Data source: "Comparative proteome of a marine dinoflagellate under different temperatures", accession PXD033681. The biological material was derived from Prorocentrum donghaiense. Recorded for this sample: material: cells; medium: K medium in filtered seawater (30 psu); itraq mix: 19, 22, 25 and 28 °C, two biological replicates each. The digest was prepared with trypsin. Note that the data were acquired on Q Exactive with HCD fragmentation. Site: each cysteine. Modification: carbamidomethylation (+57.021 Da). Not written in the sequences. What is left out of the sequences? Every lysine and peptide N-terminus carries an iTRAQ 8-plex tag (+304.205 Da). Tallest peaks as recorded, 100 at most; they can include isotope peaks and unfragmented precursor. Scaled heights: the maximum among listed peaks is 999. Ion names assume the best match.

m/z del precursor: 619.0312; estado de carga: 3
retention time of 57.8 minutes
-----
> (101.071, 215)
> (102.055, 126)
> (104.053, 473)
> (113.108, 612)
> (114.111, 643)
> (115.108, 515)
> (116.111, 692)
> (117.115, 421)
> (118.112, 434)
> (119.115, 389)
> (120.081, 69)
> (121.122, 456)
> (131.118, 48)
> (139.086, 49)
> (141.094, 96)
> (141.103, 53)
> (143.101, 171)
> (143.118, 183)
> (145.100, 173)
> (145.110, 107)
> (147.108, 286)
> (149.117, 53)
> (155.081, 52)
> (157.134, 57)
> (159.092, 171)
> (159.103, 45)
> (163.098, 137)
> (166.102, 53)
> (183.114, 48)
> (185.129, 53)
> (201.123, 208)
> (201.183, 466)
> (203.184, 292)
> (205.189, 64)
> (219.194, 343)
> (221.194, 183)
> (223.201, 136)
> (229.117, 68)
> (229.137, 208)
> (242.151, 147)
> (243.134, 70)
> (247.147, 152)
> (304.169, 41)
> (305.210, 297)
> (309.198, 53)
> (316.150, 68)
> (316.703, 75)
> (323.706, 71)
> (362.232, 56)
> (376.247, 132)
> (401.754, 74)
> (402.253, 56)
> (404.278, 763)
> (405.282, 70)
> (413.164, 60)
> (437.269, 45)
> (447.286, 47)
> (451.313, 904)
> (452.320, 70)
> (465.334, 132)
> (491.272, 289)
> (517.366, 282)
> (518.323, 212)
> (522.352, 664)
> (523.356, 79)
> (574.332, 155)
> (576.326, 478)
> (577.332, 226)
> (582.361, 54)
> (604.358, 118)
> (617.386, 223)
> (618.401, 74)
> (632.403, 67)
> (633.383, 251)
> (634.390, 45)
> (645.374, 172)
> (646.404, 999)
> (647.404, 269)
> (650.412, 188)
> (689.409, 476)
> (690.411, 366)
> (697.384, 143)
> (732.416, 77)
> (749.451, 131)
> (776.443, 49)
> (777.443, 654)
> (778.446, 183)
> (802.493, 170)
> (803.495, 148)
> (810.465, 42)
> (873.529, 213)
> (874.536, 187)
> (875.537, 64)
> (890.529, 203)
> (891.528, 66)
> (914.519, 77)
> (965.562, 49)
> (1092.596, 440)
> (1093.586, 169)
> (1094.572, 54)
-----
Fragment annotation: 451.313 y1; 522.352 y2; 650.412 y3; 965.562 y6; 404.278 b1; 517.366 b2; 646.404 b3; 777.443 b4; 890.529 b5; 1092.596 b7; 632.403 y3-H2O; 633.383 y3-NH3; 749.451 a4; 316.150 internal ISD; 101.071 imm(Q); 102.055 imm(E); 104.053 imm(M); 305.210 whole tag; 113.108 reporter ion; 114.111 reporter ion; 115.108 reporter ion; 116.111 reporter ion; 117.115 reporter ion; 118.112 reporter ion; 119.115 reporter ion; 121.122 reporter ion; 405.282 b1 iso1; 452.320 y1 iso1; 523.356 y2 iso1; 634.390 y3-NH3 iso1; 647.404 b3 iso1; 778.446 b4 iso1; 891.528 b5 iso1
Putative IDs: {"VLEMISDLQAK": 0.35, "VIEMLSDLQAK": 0.30, "VLEMLSDLQAK": 0.30}
Neutral mass: 1854.072 Da
Likely co-fragmented peptide: AAELLALAETIK/3 at m/z 617.72, with 447.286 b2; 576.326 b3; 689.409 b4; 802.493 b5; 873.529 b6